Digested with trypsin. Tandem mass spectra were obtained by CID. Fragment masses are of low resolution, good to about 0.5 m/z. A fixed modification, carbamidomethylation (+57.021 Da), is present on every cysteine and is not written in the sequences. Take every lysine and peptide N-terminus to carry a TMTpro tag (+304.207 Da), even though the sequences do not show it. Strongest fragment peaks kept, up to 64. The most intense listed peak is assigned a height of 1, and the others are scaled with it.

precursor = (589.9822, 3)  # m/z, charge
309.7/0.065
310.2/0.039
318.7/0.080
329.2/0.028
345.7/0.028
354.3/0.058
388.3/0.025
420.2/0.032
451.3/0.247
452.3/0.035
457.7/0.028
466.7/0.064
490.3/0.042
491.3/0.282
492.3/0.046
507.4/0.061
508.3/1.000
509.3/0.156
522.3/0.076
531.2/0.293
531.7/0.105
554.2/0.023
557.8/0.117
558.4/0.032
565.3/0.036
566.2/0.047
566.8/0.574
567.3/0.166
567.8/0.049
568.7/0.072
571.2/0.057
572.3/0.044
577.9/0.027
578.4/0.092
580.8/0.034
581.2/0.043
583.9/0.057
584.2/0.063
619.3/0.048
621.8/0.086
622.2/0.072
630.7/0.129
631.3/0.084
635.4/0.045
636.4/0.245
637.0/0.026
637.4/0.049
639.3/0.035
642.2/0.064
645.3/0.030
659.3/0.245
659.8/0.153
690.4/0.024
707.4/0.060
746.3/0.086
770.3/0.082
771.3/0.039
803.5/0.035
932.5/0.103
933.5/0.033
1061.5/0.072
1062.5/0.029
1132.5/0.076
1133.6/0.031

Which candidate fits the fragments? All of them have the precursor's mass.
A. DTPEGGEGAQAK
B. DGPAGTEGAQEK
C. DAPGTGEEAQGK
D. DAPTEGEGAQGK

Choice C (DAPGTGEEAQGK). Series b and y, matched ions: 3 for A, 7 for B, 15 for C and 11 for D.

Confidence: 0.99
Peak assignments:
- y3++, 318.7
- y4++, 354.3
- b1, 420.2
- y1, 451.3
- y1 iso1, 452.3
- b7++, 466.7
- y2-H2O, 490.3
- b2, 491.3
- b2 iso1, 492.3
- y2, 508.3
- y2 iso1, 509.3
- b8++, 531.2
- b9-H2O++, 557.8
- b9++, 566.8
- b10-H2O++, 621.8
- y3, 636.4
- y10++, 639.3
- b4, 645.3
- b11++, 659.3
- y4-NH3, 690.4
- y4, 707.4
- b5, 746.3
- b6, 803.5
- b7, 932.5
- b7 iso1, 933.5
- b8, 1061.5
- b8 iso1, 1062.5
- b9, 1132.5
- b9 iso1, 1133.6